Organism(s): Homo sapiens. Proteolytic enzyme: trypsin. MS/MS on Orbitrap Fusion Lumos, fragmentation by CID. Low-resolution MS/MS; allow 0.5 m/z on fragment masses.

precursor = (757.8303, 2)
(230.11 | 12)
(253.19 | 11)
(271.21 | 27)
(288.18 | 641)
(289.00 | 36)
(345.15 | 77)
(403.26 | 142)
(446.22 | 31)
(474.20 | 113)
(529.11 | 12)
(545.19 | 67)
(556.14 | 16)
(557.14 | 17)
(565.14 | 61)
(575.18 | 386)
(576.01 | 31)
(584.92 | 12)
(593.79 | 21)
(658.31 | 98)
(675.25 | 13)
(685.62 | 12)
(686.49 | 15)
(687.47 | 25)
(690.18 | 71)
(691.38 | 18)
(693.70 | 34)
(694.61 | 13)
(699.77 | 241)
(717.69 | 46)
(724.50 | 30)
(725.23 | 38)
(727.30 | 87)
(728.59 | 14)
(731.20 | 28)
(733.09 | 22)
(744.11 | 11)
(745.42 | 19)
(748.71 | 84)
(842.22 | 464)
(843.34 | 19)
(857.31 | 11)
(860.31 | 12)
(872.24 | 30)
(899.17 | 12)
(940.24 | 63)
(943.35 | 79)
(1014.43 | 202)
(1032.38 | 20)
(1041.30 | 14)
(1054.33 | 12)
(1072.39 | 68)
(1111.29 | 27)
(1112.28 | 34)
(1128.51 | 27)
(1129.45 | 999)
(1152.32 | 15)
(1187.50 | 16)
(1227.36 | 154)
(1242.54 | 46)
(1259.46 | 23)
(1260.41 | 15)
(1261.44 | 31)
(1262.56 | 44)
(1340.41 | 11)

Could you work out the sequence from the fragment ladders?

Precursor at m/z 757.8303 and 2+, hence neutral mass 1513.646 Da.

Stepping through the y ions from the C-terminus, beginning from water plus a proton (19.018):
y2 288.18: +269.16 = tentatively L/I + R, order unknown
y3 403.26: +115.08 = D
y5 575.18: +171.92 = tentatively A + T, or D + G, order unknown
y6 690.18: +115.00 = D
Beyond the last y ion, up to the whole peptide (MH+): 824.47 = an unresolved gap

The b series is read from the N-terminus and starts from a proton (1.007):
b1 345.15: +344.14 = D with the terminal +229.16
b2 474.20: +129.05 = E
b3 545.19: +70.99 = A
b4 658.31: +113.12 = L/I
b 940.24: +281.93 = an unresolved gap
b 1112.28: +172.04 = tentatively A + T, or D + G, order unknown
b 1227.36: +115.08 = D
From the end of the b ladder to the whole peptide (MH+, less water): 269.28 = tentatively L/I + R, order unknown

Across the two ladders, b 658.31 to the complement of y 690.18: 167.17 = an unresolved gap

From these steps alone: [+229.1629]-DEAL{167.17}D{172.04}D{269.16}. I and L are not distinguished.

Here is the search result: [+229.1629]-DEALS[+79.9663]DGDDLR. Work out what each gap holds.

S[+79.9663] weighs 166.998, for the gap of 167.17.
GD weighs 172.048, for the gap of 172.04.
LR weighs 269.185, for the gap of 269.16.
The whole peptide comes to 1513.650 Da, against 1513.646 measured.

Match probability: 99%
Ions assigned: y2-17 at 271.21 | y2 at 288.18 | b1 at 345.15 | y3 at 403.26 | a2 at 446.22 | b2 at 474.20 | b3 at 545.19 | y5 at 575.18 | y5 iso1 at 576.01 | b4 at 658.31 | y6 at 690.18 | y6 iso1 at 691.38 | b5-98 at 727.30 | precursor-18^2 at 748.71 | b6-98 at 842.22 | b6-98 iso1 at 843.34 | y8-98 at 872.24 | b6 at 940.24 | y9-98 at 943.35 | b8-98 at 1014.43 | y10-98 at 1072.39 | b8 at 1112.28 | b9-98 at 1129.45 | b9 at 1227.36 | b10-98 at 1242.54